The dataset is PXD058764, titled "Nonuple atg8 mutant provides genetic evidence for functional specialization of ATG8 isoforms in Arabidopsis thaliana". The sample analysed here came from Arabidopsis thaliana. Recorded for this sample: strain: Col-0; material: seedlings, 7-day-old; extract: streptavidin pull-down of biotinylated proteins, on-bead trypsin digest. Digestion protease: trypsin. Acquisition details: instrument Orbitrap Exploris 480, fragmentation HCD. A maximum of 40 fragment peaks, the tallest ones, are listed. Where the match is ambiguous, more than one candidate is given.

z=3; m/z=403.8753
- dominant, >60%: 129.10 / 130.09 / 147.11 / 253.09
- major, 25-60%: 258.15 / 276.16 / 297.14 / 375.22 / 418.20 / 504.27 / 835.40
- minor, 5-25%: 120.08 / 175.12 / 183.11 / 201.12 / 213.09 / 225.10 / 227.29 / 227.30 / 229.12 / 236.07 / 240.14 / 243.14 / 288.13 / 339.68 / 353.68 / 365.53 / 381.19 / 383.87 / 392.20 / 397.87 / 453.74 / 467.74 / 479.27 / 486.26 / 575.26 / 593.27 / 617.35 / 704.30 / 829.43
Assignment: DHKPDLEVEK (99%)
Mods: none; Monoisotopic mass: 1208.6037 Da; Mass error: +0.3 ppm; Share of listed intensity explained: 83%; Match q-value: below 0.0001; Precursor neutral mass: 1208.604 Da; Order not fixed by the main ion series: P4-D5
Peak annotations:
| m/z | ion |
|---|---|
| 129.10 | y_1-18 |
| 130.09 | y_1-17 |
| 147.11 | y_1 |
| 253.09 | b_2 |
| 297.14 | b_5^2+ |
| 375.22 | y_3 |
| 258.15 | y_2-18 |
| 504.27 | y_4 |
| 835.40 | b_7 |
| 276.16 | y_2 |
| 418.20 | b_7^2+ |
| 486.26 | y_4-18 |
| 365.53 | y_9^3+ |
| 397.87 | precursor-18^3+ |
| 617.35 | y_5 |
| 201.12 | int DL-28 |
| 381.19 | b_3 |
| 479.27 | y_8^2+ |
| 225.10 | a_2 |
| 575.26 | b_5-18 |
| 467.74 | b_8^2+ |
| 229.12 | int DL |
| 593.27 | b_5 |
| 829.43 | y_7 |
| 243.14 | int LE |
| 353.68 | b_6^2+ |
| 213.09 | int PD |
| 288.13 | b_5-18^2+ |